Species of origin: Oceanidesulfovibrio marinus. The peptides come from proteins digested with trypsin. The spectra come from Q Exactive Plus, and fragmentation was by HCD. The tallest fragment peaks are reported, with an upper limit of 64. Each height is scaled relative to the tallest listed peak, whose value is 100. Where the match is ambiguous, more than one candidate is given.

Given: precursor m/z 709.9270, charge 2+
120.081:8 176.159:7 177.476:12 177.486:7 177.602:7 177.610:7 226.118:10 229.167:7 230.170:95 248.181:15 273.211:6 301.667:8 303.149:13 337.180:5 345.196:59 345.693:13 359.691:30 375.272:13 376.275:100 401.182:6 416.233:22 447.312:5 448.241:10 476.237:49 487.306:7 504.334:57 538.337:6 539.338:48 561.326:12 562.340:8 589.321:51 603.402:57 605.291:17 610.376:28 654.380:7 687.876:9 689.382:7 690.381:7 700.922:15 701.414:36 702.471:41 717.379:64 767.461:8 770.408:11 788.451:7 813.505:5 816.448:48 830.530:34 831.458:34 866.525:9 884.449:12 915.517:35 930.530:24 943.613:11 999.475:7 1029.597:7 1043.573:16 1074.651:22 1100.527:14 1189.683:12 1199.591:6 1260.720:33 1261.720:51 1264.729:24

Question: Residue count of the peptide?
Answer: It has 8 residues.

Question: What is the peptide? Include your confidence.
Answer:
  (tmt)-DMLQVVQK(tmt): firm, 99%

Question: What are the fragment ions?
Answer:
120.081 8 none
176.159 7 none
177.476 12 none
177.486 7 none
177.602 7 none
177.610 7 none
226.118 10 none
229.167 7 none
230.170 95 tag ion
248.181 15 none
273.211 6 none
301.667 8 none
303.149 13 none
337.180 5 none
345.196 59 b1+
345.693 13 none
359.691 30 none
375.272 13 none
376.275 100 y1+
401.182 6 none
416.233 22 none
447.312 5 none
448.241 10 a2+
476.237 49 b2+
487.306 7 y2-NH3+
504.334 57 y2+
538.337 6 none
539.338 48 none
561.326 12 a3+
562.340 8 none
589.321 51 b3+
603.402 57 y3+
605.291 17 none
610.376 28 none
654.380 7 none
687.876 9 none
689.382 7 a4+
690.381 7 none
700.922 15 p-H2O++
701.414 36 p-NH3++
702.471 41 y4+
717.379 64 b4+
767.461 8 none
770.408 11 none
788.451 7 a5+
813.505 5 y5-NH3+
816.448 48 b5+
830.530 34 y5+
831.458 34 none
866.525 9 none
884.449 12 none
915.517 35 b6+
930.530 24 none
943.613 11 y6+
999.475 7 none
1029.597 7 none
1043.573 16 b7+
1074.651 22 y7+
1100.527 14 none
1189.683 12 none
1199.591 6 none
1260.720 33 none
1261.720 51 none
1264.729 24 none
Likely co-fragmented peptide: (tmt)-GM(ox)GNILVVTDNC(cam)AYK(tmt), 3+, precursor 710.38. Ions: y2+ 539.338, b4+ 605.291, y3+ 610.376, y4+ 770.408, b6+ 831.458, y5+ 884.449, b7+ 930.530, y6+ 999.475, b8+ 1029.597, y7+ 1100.527, y8+ 1199.591